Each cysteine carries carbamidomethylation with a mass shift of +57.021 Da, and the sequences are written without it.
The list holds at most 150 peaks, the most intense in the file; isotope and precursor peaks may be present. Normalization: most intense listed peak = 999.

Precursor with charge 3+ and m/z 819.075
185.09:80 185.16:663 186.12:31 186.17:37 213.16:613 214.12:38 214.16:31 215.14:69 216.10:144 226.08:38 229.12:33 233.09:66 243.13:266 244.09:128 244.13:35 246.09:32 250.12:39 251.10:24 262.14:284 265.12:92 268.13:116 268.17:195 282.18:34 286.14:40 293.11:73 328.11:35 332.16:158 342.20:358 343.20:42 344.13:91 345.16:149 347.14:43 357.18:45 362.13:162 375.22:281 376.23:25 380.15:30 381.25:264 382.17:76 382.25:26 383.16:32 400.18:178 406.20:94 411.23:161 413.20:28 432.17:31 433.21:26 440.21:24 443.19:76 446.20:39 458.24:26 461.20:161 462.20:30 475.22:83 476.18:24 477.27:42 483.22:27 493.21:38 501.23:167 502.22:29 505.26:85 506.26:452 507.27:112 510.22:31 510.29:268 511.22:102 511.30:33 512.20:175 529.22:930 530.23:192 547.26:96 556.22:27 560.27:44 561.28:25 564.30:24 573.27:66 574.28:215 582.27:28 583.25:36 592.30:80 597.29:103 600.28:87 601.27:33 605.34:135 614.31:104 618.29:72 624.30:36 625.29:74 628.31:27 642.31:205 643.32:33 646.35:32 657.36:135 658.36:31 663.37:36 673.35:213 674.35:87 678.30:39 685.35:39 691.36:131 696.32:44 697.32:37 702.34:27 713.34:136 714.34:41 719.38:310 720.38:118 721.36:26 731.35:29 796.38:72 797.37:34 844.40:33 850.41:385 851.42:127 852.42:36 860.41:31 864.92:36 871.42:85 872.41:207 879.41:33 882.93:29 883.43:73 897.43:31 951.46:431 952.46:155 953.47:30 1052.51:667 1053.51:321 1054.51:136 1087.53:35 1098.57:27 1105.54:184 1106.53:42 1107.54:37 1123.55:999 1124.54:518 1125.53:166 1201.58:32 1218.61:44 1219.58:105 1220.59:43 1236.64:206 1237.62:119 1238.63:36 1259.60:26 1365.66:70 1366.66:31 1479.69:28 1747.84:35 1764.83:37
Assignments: y2 at 262.14; y3 at 375.22; y4 at 506.26; y5 at 605.34; y6 at 719.38; y7 at 850.41; y8 at 951.46; y9 at 1052.51; y10 at 1123.55; y11 at 1236.64; y12 at 1365.66; y16 at 1764.83; y16²⁺ at 882.93; b2 at 213.16; b3 at 342.20; b4 at 505.26; b5 at 592.30; b6 at 691.36; b11 at 1219.58; y6-NH3 at 702.34; y10-H2O at 1105.54; y10-NH3 at 1106.53; y11-H2O at 1218.61; y16-NH3 at 1747.84; b5-H2O at 574.28; b6-H2O at 673.35; b11-H2O at 1201.58; a2 at 185.16; a4 at 477.27; a5 at 564.30; a6 at 663.37; internal-PS at 185.09; internal-NV-CO at 186.12; internal-NV at 214.12; internal-LE-CO at 215.14; internal-TN at 216.10; internal-NE-H2O at 226.08; internal-LD at 229.12; internal-TM at 233.09; internal-LE at 243.13; internal-NE at 244.09; internal-MN at 246.09; internal-YS at 251.10; internal-EY-CO at 265.12; internal-PST-H2O at 268.13; internal-PST at 286.14; internal-EY at 293.11; internal-TMN at 347.14; internal-NEI at 357.18; internal-PSTN at 400.18; internal-STNE at 432.17; internal-TMNV at 446.20; internal-PSTNE at 529.22; internal-PSTNEI at 642.31; a2 M+1 at 186.17; b2 M+1 at 214.16; b3 M+1 at 343.20; y3 M+1 at 376.23; y4 M+1 at 507.27; internal-PSTNE M+1 at 530.23; internal-PSTNEI M+1 at 643.32; b6-H2O M+1 at 674.35; y6 M+1 at 720.38; y7 M+1 at 851.42; y7 M+2 at 852.42; y8 M+1 at 952.46; y8 M+2 at 953.47; y9 M+1 at 1053.51; y9 M+2 at 1054.51; y10-NH3 M+1 at 1107.54; y10 M+1 at 1124.54; b11 M+1 at 1220.59; y12 M+1 at 1366.66
Top hit: VLEYSVPSTNEIATTMNVMLDK (prob. 99%)
Mods: none
Formula: C106H175N25O37S2
Explained intensity: 69%
Bond coverage: 16 of 21
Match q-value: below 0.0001
Protein match: ABC transporter substrate-binding protein (IGS65_001420, A0AAX1K2Z9)
Protein's organism: Streptococcus mutans
Precursor neutral mass: 2454.203 Da

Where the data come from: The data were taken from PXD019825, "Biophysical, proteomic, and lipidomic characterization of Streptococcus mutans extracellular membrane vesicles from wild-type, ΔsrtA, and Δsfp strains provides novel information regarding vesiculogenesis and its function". Sample origin: Streptococcus mutans serotype C. Sample details: material: cytoplasmic membrane; medium: Terleckyj defined medium; genotype: sfp deletion. Enzyme used for proteolysis: trypsin. Analysis was carried out on Q Exactive HF.